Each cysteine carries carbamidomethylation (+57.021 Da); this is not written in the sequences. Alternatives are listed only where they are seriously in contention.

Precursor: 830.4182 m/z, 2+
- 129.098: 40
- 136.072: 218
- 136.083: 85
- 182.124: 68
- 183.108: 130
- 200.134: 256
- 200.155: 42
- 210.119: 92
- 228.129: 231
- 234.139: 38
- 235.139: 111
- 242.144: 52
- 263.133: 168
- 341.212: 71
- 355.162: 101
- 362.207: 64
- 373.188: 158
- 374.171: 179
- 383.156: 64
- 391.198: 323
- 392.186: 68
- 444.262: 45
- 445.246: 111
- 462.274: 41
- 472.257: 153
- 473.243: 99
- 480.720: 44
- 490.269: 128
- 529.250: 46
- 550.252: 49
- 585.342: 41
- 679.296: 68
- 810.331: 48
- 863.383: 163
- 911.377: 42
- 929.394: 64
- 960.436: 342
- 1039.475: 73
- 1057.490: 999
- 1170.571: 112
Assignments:
internal VYV 362.207
b3-H2O 373.188
b3-NH3 374.171
b3 391.198
a4 462.274
b4-H2O 472.257
b4-NH3 473.243
y8^2+ 480.720
b4 490.269
y9^2+ 529.250
internal PPPEE 550.252
b5-H2O 585.342
internal PPPEEE 679.296
y7 863.383
y8 960.436
y9-H2O 1039.475
y9 1057.490
y10 1170.571
Candidates:
  QVYVLPPPEEEMTK | good
Elemental formula: C75H118N16O24S | Calculated monoisotopic mass: 1658.8226 Da | Error: -0.4 ppm | Intensity explained: 59% | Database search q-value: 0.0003 | Observed mass: 1658.822 Da

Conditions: Digestion of the proteins employed trypsin. Instrument used: Q Exactive HF. Fragmentation used: HCD.